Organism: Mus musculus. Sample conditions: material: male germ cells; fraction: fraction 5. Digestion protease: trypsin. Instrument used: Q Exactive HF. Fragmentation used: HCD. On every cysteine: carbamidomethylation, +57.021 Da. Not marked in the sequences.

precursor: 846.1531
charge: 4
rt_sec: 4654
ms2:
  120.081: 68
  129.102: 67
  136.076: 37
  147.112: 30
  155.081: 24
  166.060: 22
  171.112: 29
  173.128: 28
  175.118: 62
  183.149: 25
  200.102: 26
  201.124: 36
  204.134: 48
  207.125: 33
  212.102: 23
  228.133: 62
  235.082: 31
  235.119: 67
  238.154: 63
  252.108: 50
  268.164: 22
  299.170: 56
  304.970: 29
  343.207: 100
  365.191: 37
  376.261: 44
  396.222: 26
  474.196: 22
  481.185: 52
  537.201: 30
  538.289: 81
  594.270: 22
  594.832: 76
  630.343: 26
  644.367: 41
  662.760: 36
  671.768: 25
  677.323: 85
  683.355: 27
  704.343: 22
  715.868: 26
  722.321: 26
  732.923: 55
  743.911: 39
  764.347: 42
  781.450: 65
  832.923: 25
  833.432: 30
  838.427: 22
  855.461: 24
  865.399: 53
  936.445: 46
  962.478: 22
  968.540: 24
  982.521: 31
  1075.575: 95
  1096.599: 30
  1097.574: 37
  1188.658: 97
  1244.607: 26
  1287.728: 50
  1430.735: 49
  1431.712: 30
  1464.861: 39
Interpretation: HIHSCFSDVTCFLLPHPGLQVATSPNFDGK (0.90)
Modified residues: only the fixed ones
Elemental formula: C151H225N41O44S2
Cleavages seen: 9 of 29
Observed mass: 3380.583 Da
Peptide ends: one end was not made by the enzyme
Stretches of unproven order: H1-S7, D8-L14, P15-H16, P17-V21, P25-D28
Matched peaks:
immonium F 120.081
y1-H2O 129.102
y1 147.112
y2 204.134
y6 677.323
y14²⁺ 715.868
y7 764.347
y16²⁺ 832.923
y16²⁺ isotope 833.432
y23³⁺ 838.427
y8 865.399
y9 936.445
y14 1430.735